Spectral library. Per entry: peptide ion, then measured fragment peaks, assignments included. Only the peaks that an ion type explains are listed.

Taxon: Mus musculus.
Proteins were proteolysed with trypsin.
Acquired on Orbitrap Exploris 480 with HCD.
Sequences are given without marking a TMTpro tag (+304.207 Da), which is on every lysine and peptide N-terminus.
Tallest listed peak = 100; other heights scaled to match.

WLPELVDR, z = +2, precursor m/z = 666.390
112.088/7% = R-NH3 immonium|158.093/11% = y1-NH3|175.120/100% = y1|199.109/5% = PE-CO internal|227.103/24% = PE internal|273.120/12% = y2-NH3|290.147/8% = y2|305.215/11% = whole tag|340.188/35% = LPE internal|389.215/6% = y3|
439.257/13% = PELV internal|453.272/5% = LPEL internal|463.301/21% = a1|485.273/5% = y4-NH3|491.296/39% = b1|502.300/36% = y4|554.284/14% = PELVD internal|604.381/38% = b2|711.370/15% = y6-NH3|728.397/34% = y6|
830.477/23% = b4|841.482/15% = y7|943.562/7% = b5
Conf.: secure

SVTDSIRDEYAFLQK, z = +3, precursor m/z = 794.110
120.081/27% = F immonium|136.076/24% = Y immonium|305.215/91% = whole tag|392.247/26% = b1|451.322/100% = y1|579.382/33% = y2|654.345/15% = b9^2|692.466/21% = y3|707.393/47% = b4|771.396/17% = b11^2|
837.467/37% = y11^2|839.535/16% = y4|844.931/19% = b12^2|901.473/16% = b13^2
Conf.: secure